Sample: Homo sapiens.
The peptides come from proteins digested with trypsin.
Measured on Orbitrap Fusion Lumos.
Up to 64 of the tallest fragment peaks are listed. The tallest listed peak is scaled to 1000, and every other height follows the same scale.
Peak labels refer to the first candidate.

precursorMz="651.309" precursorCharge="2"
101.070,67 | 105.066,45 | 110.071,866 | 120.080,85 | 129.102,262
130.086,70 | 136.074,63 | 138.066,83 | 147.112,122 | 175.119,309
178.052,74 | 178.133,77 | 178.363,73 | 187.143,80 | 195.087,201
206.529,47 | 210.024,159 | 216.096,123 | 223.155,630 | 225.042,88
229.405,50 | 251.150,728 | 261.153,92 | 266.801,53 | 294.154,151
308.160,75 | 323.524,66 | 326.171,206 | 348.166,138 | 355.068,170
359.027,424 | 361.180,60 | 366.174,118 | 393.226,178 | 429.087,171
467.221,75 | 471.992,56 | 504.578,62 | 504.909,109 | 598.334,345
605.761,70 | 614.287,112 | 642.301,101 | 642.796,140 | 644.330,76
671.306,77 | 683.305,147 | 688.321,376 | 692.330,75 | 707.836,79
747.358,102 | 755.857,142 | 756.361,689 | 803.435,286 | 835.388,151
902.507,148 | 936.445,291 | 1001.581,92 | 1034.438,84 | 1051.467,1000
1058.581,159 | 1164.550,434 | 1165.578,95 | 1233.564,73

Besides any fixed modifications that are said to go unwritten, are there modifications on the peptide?
None to report.

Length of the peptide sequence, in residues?
Peptide length = 11 residues.

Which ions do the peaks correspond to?
110.071 imm(H), 120.080 imm(F), 175.119 y1, 223.155 a2, 251.150 b2, 348.166 b3-H2O, 361.180 y3, 366.174 b3, 467.221 b4, 614.287 b5, 642.301 p-H2O++, 642.796 p-NH3++, 688.321 y6, 835.388 y7, 936.445 y8, 1034.438 y9-NH3, 1051.467 y9, 1164.550 y10

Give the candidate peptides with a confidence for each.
{"HLDTFPTEADR": "very strong"}

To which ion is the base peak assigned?
The signal at m/z 1051.467 corresponds to y9, namely the last 9 residues (DTFPTEADR), charge 1+.

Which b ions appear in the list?
b2, b3, b4 and b5.